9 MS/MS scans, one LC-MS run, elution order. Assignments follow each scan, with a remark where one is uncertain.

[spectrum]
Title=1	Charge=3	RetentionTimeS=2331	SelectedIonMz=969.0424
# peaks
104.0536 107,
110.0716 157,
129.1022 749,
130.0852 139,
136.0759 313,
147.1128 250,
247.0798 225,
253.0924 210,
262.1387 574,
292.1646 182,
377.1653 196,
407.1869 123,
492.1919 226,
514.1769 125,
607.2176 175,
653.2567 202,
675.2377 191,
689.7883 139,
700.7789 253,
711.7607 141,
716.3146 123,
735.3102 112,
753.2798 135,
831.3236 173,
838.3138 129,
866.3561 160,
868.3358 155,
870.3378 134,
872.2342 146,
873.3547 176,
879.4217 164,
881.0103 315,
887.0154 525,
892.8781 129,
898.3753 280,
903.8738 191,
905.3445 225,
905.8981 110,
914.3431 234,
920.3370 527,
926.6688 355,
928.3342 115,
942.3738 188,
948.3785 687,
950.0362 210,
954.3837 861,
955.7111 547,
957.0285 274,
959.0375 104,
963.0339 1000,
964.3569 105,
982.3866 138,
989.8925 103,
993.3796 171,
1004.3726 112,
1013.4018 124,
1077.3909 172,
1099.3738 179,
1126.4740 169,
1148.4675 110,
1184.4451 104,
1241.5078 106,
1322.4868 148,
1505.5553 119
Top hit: no confident match

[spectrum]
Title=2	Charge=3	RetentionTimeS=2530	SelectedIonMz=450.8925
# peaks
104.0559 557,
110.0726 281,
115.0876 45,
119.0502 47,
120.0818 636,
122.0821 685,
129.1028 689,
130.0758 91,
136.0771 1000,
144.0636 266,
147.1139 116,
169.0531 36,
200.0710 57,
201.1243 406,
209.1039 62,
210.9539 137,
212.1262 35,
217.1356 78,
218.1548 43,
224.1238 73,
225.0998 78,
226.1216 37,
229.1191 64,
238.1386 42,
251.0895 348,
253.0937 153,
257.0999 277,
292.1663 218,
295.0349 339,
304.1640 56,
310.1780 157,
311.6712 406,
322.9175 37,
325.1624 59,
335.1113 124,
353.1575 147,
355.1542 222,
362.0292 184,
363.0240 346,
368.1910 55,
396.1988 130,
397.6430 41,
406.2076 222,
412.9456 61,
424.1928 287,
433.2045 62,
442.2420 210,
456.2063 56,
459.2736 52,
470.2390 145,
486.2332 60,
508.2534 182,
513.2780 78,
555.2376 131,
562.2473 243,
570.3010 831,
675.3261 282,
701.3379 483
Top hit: YKNPFMGASHAK, probability 98%
Fragment annotation:
mz,ion
110.0726,Imm-H
120.0818,Imm-F
129.1028,y1-H2O
136.0771,Imm-Y
147.1139,y1
201.1243,y2-NH3
292.1663,b2
353.1575,internal GASH
406.2076,b3
442.2420,y4
486.2332,b4-NH3
513.2780,y5
570.3010,y6
701.3379,y7

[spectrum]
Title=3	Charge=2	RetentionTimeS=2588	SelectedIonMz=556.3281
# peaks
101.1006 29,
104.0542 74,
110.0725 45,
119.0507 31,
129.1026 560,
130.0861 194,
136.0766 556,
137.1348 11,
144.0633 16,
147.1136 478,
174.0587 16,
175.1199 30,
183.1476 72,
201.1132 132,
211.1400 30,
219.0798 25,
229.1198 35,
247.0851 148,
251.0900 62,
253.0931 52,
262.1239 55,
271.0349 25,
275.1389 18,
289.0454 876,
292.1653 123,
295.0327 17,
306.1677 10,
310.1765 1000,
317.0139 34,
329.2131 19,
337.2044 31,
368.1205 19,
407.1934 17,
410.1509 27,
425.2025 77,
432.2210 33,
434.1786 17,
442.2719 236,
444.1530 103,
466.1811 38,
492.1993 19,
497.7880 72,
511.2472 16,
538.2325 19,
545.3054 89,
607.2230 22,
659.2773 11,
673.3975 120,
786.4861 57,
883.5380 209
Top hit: VEPLKLQER, probability 90%
Fragment annotation:
mz,ion
175.1199,y1
229.1198,b2
337.2044,y5²⁺
432.2210,y3
442.2719,y7²⁺
497.7880,y8-H2O²⁺
545.3054,y4
673.3975,y5
786.4861,y6
883.5380,y7

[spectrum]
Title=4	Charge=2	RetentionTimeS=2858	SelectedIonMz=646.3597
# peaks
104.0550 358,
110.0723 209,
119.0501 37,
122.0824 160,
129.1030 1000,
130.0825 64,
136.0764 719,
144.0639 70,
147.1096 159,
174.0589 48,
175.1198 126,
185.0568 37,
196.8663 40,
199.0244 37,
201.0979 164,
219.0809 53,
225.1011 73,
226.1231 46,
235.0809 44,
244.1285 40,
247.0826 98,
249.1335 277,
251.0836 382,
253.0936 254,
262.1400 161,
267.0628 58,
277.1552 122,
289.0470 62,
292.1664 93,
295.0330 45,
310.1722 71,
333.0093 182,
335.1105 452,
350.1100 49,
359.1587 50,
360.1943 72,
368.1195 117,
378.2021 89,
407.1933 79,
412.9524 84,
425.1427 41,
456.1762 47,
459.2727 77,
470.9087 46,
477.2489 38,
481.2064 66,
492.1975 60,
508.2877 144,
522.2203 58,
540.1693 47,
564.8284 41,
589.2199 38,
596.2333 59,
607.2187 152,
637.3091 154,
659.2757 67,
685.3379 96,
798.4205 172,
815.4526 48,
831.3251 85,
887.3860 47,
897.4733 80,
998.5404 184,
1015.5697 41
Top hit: YLTVINEQRR, probability 90%
Fragment annotation:
mz,ion
136.0764,Imm-Y
175.1198,y1
277.1552,b2
360.1943,b3-H2O
378.2021,b3
459.2727,y3
508.2877,y8²⁺
564.8284,y9²⁺
685.3379,y5-NH3
798.4205,y6-NH3
815.4526,y6
998.5404,y8-NH3
1015.5697,y8

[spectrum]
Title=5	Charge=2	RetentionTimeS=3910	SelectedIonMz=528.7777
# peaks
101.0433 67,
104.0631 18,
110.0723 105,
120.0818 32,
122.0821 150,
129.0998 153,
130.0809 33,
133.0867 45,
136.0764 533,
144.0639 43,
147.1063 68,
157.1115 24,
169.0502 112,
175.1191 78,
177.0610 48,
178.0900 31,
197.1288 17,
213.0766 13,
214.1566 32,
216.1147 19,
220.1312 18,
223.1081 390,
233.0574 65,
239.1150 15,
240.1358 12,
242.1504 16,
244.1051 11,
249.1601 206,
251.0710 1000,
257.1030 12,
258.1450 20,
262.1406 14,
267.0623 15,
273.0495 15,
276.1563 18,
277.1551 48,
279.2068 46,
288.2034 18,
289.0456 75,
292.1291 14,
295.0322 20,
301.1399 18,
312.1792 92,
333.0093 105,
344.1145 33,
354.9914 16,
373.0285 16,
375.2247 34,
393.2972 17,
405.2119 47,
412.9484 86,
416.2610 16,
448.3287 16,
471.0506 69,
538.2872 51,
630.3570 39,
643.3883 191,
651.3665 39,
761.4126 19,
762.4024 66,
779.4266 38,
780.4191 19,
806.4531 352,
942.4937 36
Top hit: SYYLNQLR, probability 65%
Fragment annotation:
mz,ion
136.0764,Imm-Y
175.1191,y1
223.1081,a2
288.2034,y2
416.2610,y3
643.3883,y5
806.4531,y6

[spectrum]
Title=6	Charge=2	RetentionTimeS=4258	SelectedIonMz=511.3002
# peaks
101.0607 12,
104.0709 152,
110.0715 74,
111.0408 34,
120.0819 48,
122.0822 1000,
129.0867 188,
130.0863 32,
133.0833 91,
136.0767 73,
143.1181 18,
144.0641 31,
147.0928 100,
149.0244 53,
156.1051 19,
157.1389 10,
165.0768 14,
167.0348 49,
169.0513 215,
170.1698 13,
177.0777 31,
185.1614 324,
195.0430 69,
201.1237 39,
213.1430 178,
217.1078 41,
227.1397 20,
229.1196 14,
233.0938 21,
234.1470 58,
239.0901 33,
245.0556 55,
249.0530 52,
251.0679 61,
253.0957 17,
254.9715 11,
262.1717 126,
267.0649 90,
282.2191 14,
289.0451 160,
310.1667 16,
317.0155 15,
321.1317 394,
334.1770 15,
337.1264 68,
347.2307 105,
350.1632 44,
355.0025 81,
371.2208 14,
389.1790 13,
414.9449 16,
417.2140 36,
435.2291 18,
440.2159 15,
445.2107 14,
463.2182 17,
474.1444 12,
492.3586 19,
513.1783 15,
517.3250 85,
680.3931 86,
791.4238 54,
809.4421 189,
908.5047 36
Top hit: LVEYGILSK, probability 95%
Fragment annotation:
mz,ion
130.0863,y1-NH3
136.0767,Imm-Y
185.1614,a2
234.1470,y2
334.1770,internal YGI
347.2307,y3
463.2182,internal EYGI
517.3250,y5
680.3931,y6
791.4238,y7-H2O
809.4421,y7
908.5047,y8

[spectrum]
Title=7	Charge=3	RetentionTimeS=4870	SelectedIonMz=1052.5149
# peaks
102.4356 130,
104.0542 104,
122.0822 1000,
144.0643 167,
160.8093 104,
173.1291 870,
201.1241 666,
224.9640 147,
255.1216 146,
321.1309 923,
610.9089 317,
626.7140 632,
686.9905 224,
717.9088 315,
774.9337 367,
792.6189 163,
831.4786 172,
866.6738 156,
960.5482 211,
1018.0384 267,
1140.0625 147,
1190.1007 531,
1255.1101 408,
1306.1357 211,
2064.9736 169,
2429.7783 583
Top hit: SLESQTMTEDDQEINPGQARPNNLNIIK, probability 60%
Fragment annotation:
mz,ion
104.0542,Imm-M
173.1291,a2
201.1241,b2
717.9088,y13²⁺
774.9337,y14²⁺
831.4786,y15²⁺
1190.1007,y21²⁺
1306.1357,y23²⁺

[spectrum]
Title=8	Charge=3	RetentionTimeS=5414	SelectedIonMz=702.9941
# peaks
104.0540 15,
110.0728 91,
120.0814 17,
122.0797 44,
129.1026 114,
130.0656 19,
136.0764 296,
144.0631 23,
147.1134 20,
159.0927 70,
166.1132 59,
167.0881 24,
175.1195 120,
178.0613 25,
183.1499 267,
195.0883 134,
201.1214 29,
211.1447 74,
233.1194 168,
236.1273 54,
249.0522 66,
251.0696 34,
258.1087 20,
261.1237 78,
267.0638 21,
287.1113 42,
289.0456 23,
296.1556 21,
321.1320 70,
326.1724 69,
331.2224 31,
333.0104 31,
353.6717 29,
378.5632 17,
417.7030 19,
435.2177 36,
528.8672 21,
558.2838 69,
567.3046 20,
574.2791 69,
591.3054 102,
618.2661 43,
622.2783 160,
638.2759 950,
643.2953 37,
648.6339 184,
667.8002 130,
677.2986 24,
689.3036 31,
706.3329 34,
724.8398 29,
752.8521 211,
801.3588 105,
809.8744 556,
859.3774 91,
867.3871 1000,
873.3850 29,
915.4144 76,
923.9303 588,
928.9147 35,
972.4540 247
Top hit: unknown

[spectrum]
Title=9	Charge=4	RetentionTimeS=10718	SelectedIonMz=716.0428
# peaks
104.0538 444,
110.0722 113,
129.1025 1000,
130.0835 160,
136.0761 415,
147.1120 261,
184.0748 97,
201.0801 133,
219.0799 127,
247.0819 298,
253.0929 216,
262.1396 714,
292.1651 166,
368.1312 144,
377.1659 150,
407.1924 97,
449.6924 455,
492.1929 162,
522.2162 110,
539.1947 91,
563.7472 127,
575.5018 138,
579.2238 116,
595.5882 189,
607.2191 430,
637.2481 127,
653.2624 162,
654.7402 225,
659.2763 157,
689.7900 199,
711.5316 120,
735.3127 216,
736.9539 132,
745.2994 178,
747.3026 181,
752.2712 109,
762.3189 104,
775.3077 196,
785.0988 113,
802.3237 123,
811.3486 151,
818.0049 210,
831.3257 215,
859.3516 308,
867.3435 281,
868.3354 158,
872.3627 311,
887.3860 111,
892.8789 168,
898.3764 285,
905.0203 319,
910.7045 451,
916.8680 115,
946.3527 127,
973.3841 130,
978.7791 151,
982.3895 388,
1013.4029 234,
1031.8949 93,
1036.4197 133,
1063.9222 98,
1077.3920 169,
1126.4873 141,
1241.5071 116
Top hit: no peptide assigned

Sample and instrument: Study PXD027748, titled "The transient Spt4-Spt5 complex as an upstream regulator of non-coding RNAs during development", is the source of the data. The sample material stems from Paramecium tetraurelia. Conditions of this sample: material: whole-cell extract; time: beginning of sexual cycle (meiosis); medium: WGP medium, then starved; extract: anti-FLAG immunoprecipitate. Peptides were produced with trypsin as the protease. The spectra were recorded on Q Exactive.